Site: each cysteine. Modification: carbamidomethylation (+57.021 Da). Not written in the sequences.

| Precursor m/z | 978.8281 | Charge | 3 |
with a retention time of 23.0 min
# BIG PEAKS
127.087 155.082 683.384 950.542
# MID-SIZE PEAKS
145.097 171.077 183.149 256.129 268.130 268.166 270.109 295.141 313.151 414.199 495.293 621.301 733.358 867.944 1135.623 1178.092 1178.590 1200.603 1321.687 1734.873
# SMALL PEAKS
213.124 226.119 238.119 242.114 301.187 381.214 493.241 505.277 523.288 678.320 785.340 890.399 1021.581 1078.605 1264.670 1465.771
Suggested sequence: GPTGPIGPP(+15.99)GPAGQP(+15.99)GDKGEGGAPGLP(+15.99)GIAGPR [30%]
Annotation:
127.09: a2
155.08: b2
171.08: int(P(+15.99)G)
226.12: int(GPA)
238.12: b3-H2O
242.11: int(QP(+15.99))
256.13: b3
268.13: int(GPP(+15.99))
268.17: int(GPI)
295.14: b4-H2O
313.15: b4
381.21: int(IGPP(+15.99))
414.20: int(P(+15.99)GDK)
493.24: int(PP(+15.99)GPAG)
495.29: a6
505.28: b6-H2O
523.29: b6
683.38: y7
867.94: y19²⁺
950.54: y10
1021.58: y11
1078.61: y12
1135.62: y13
1178.09: y26²⁺
1178.59: y26²⁺ M+1
1200.60: b14
1264.67: y14
1321.69: y15
1734.87: y19

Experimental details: Species: Homo sapiens. Proteolytic enzyme: trypsin. Instrument = Q Exactive.